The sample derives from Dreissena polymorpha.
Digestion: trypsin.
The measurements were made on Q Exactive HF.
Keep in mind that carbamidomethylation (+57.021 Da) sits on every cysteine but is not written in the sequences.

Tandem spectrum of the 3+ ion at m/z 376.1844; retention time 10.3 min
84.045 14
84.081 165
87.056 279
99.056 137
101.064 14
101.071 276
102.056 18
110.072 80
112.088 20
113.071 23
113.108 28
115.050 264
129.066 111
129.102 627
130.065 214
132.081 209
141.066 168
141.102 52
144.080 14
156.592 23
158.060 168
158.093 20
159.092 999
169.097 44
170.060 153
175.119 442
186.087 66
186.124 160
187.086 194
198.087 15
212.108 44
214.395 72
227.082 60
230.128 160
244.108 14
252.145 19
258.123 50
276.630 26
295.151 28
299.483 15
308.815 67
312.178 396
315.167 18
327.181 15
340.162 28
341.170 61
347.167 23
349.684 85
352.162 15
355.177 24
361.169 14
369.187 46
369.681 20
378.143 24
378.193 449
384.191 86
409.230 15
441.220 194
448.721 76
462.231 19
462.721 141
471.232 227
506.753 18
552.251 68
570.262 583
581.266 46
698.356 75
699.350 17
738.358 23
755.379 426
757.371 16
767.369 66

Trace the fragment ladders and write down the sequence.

The precursor sits at m/z 376.1844 with charge 3+, so the neutral mass is 1125.531 Da.

Beginning at water plus a proton (19.018), read the y ions from the C-terminus:
y1 175.119: +156.101 = R
y2 312.178: +137.059 = H
y3 441.220: +129.042 = E
y4 570.262: +129.042 = E
y5 698.356: +128.094 = K
y6 755.379: +57.023 = G
Gap from the last y ion to MH+: 371.16 = a gap that this step does not resolve

We read the b series from the N-terminus, starting from a proton (1.007):
b? 115.050: +114.043 = a mass that would fit N, or G + G
b? 186.087: +71.037 = A

The complement of y 755.379 lies 186.08 from b 186.087: W

Partial sequence: [114.043 Da]AWGKEEHR.

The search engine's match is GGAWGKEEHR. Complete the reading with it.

The gap of 114.043 is GG, calculated 114.043.
Total: 1125.532 Da calculated, 1125.531 Da from the precursor.

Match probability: 0.99
What each peak is: {"159.092": "W immonium", "570.262": "y_4", "378.193": "y_6 2+", "175.119": "y_1", "755.379": "y_6", "312.178": "y_2", "87.056": "a_2", "101.071": "internal GA-CO", "115.050": "b_2", "471.232": "y_7 2+", "441.220": "y_3", "84.081": "K-NH3 immonium", "230.128": "internal AW-CO", "186.124": "internal GK", "462.721": "y_7-NH3 2+", "129.066": "internal GA", "349.684": "y_5 2+", "110.072": "H immonium", "698.356": "y_5", "552.251": "y_4-H2O", "186.087": "b_3", "341.170": "y_5-NH3 2+", "258.123": "internal AW", "369.187": "y_6-H2O 2+", "212.108": "y_3-H2O 2+", "295.151": "y_2-NH3", "276.630": "y_4-H2O 2+", "156.592": "y_2 2+", "738.358": "y_6-NH3", "112.088": "R-NH3 immonium", "369.681": "y_6-NH3 2+", "158.093": "a_3", "462.231": "y_7-H2O 2+", "506.753": "y_8 2+", "102.056": "E immonium", "315.167": "internal GKE", "244.108": "internal WG", "84.045": "E-H2O immonium"}